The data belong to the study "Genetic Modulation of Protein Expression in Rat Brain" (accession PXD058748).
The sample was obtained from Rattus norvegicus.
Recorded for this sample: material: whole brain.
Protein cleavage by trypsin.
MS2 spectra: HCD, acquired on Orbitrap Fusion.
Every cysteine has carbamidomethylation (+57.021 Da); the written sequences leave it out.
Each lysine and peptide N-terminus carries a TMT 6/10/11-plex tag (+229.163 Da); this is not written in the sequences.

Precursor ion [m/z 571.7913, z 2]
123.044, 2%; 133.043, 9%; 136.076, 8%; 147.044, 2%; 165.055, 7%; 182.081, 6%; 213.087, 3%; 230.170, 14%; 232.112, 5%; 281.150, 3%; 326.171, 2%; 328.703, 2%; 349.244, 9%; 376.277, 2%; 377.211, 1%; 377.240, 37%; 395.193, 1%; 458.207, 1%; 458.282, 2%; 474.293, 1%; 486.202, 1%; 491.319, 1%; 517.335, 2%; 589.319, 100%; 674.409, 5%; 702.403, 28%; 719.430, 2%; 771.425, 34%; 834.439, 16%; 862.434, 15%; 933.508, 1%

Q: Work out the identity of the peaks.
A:
| m/z | ion |
|---|---|
| 133.04 | immonium C(cam) |
| 136.08 | immonium Y |
| 182.08 | y1 |
| 213.09 | internal PD |
| 230.17 | intact tag |
| 281.15 | y2 |
| 326.17 | internal PDL |
| 349.24 | a1 |
| 377.24 | b1 |
| 474.29 | b2 |
| 486.20 | internal PDLC |
| 589.32 | b3 |
| 674.41 | a4 |
| 702.40 | b4 |
| 834.44 | a5 |
| 862.43 | b5 |

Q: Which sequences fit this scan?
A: {"FPDLCVY": "near certain"}

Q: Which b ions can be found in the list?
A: b1, b2, b3, b4 and b5.